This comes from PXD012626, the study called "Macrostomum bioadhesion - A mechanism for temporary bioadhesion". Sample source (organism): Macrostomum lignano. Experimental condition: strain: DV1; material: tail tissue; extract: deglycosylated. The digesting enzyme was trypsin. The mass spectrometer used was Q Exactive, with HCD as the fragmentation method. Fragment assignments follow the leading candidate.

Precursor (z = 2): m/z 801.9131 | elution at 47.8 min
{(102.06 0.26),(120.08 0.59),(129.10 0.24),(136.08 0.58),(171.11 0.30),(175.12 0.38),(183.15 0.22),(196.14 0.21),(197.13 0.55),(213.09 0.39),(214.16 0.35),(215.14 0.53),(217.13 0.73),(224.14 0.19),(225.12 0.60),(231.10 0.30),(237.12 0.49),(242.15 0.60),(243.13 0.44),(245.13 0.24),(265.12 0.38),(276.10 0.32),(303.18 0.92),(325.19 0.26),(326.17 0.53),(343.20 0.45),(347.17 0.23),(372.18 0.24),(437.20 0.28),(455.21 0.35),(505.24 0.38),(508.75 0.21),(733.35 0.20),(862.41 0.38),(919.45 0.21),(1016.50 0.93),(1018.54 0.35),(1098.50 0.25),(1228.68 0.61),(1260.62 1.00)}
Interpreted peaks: 120.08: imm. F, 175.12: y1, 197.13: LT-H2O internal, 214.16: a2, 215.14: LT internal, 217.13: PF-CO internal, 224.14: b2-H2O, 225.12: b2-NH3, 242.15: b2, 245.13: PF internal, 303.18: y2, 325.19: b3-H2O, 326.17: b3-NH3, 343.20: b3, 505.24: y4, 508.75: y9^2+, 733.35: y6, 919.45: y8, 1016.50: y9, 1260.62: y11
Rank 1: QLTPFPSVLDSDQR
Posterior probability: 0.99
Modified residues: none
Formula: C70H111N19O24
Calculated monoisotopic mass: 1601.8049 Da
Matched intensity: 59%
Bonds covered: 8 of 13
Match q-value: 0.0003